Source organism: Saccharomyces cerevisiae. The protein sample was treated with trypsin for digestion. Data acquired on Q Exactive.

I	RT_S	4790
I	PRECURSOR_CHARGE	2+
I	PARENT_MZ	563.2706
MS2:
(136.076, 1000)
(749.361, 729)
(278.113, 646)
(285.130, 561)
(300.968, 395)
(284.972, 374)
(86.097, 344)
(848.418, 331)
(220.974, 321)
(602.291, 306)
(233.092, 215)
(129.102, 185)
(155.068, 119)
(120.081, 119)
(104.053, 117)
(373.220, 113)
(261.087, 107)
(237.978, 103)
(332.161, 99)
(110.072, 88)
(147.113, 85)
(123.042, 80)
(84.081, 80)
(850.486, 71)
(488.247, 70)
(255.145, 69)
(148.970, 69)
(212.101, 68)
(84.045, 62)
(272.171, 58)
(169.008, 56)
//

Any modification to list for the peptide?
No.

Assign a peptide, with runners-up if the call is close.
YNVFNDTPR
Assignment confidence: secure, 99%
Alternative assignments: n/a

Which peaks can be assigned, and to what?
120.081 (immonium F), 136.076 (immonium Y), 255.145 (y2-NH3), 261.087 (b2-NH3), 272.171 (y2), 278.113 (b2), 373.220 (y3), 488.247 (y4), 602.291 (y5), 749.361 (y6), 848.418 (y7)

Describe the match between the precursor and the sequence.
The expected m/z is 563.2698, making the error +1.4 ppm.

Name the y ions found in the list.
y2, y3, y4, y5, y6 and y7.

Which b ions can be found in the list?
b2.